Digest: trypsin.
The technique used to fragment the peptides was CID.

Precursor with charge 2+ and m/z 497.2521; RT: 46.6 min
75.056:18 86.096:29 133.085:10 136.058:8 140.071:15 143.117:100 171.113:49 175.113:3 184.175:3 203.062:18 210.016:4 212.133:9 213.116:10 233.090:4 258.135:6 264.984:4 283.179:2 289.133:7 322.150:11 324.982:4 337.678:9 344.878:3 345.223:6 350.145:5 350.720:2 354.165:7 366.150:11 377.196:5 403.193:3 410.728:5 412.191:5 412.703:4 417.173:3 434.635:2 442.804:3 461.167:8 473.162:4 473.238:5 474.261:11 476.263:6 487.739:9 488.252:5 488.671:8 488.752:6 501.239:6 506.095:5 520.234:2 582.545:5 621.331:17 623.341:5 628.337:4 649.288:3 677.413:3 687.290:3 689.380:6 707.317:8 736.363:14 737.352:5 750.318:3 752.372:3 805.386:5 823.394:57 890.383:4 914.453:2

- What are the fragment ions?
  143.117 = a2; 823.394 = y7; 171.113 = b2; 86.096 = imm(L/I); 621.331 = y5; 736.363 = y6; 474.261 = y4; 345.223 = y3; 488.752 = precursor-H2O^2 isotope; 488.252 = precursor-H2O^2; 805.386 = y7-H2O; 649.288 = b6; 403.193 = y7-H2O^2; 520.234 = b5

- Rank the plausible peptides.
  GISDFEAVR 99%

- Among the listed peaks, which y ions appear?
  y3, y4, y5, y6 and y7.